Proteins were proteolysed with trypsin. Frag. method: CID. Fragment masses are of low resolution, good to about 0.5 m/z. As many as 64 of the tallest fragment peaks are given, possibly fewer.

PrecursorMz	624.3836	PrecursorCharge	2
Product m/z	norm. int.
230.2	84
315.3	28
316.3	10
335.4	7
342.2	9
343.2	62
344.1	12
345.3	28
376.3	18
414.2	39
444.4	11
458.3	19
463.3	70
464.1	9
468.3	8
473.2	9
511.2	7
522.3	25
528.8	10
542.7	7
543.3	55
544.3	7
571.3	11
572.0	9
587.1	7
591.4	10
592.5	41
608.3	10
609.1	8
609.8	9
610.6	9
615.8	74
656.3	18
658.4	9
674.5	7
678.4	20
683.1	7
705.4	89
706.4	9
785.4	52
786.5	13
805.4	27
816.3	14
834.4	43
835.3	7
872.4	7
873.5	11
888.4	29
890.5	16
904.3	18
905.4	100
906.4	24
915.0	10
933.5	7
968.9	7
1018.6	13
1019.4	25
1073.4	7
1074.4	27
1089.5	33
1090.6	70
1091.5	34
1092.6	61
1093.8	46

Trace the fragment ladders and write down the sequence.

From precursor m/z 624.3836 and charge 2+, the neutral mass comes to 1246.753 Da.

We read the y series from the C-terminus, starting from water plus a proton (19.018):
y1 376.3: +357.3 = K(+229.16)
y2 463.3: +87.0 = S
y3 592.5: +129.2 = E
y4 705.4: +112.9 = L/I
y5 834.4: +129.0 = E
y6 905.4: +71.0 = A
From: last y ion; to: whole peptide (MH+); difference: 342.4 = L/I with the terminal +229.16

Stepping through the b ions from the N-terminus, beginning from a proton (1.007):
b1 343.2: +342.2 = L/I with the terminal +229.16
b2 414.2: +71.0 = A
b3 543.3: +129.1 = E
b4 656.3: +113.0 = L/I
b5 785.4: +129.1 = E
b6 872.4: +87.0 = S
Difference between MH+ less water and the last b ion: 357.3 = K(+229.16)

Matched to (+229.16)-IAELESK(+229.16), 1246.754 Da calc. Caveat: nothing in these steps tells L from I.

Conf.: 0.99
Matched peaks:
y1	376.3
y2	463.3
y3	592.5
y4	705.4
y5	834.4
y6	905.4
b1	343.2
b2	414.2
b3	543.3
b4	656.3
b5	785.4
b6	872.4
y6-NH3	888.4
a1	315.3
prec-H2O²⁺	615.8
y2 13C	464.1
b3 13C	544.3
y4 13C	706.4
b5 13C	786.5
y5 13C	835.3
y6 13C	906.4